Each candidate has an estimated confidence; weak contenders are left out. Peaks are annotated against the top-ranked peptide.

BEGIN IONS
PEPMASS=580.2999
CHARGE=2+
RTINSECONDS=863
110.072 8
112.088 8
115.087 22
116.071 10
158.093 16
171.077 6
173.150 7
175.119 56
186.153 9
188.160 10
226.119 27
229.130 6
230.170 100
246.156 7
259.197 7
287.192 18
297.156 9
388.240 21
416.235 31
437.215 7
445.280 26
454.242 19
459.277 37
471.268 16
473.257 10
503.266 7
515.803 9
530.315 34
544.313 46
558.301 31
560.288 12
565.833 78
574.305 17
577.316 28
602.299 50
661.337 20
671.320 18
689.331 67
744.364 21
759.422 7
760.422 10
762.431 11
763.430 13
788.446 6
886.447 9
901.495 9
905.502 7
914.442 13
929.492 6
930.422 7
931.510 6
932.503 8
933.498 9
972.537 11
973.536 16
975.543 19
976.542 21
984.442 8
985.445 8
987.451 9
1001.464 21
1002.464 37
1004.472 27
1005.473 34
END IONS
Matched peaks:
y1 +R	175.119
y2 +A	246.156
y4 +PQ	471.268
y5 +S	558.301
y7 +GE	744.364
b1 +(tmt)-G	287.192
b2 +E	416.235
b3 +G	473.257
b4 +E	602.299
b5 +S	689.331
b7 +PQ	914.442
y1-NH3	158.093
y2-NH3	229.130
y4-NH3	454.242
b5-H2O	671.320
a1	259.197
a2	388.240
a4	574.305
a5	661.337
a7	886.447
internal PQA	297.156
imm(R-NH3)	112.088
cleaved tag	230.170
Match: (tmt)-GEGESPQAR
Est. probability: 99%
Next best: none
Modified residues: a TMT 6/10/11-plex tag on the N-terminus
Molecular formula: C44[13C]4H79N14[15N]O18
Mass error: +1.8 ppm
Matched intensity: 45%
Cleavages seen: 7 of 8
From protein: Vinculin (Vcl, Q64727)
Residues: 562-570
Measured neutral mass: 1158.585 Da
Residues whose order the peaks leave open: P6-Q7

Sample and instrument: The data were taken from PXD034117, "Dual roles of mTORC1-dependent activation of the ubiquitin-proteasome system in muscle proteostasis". organism=Mus musculus. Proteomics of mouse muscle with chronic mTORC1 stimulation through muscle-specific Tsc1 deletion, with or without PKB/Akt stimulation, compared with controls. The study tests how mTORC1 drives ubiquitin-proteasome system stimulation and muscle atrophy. Experimental condition: material: skeletal muscle. Cleavage enzyme: trypsin. Mass spectrometer used: Q Exactive HF.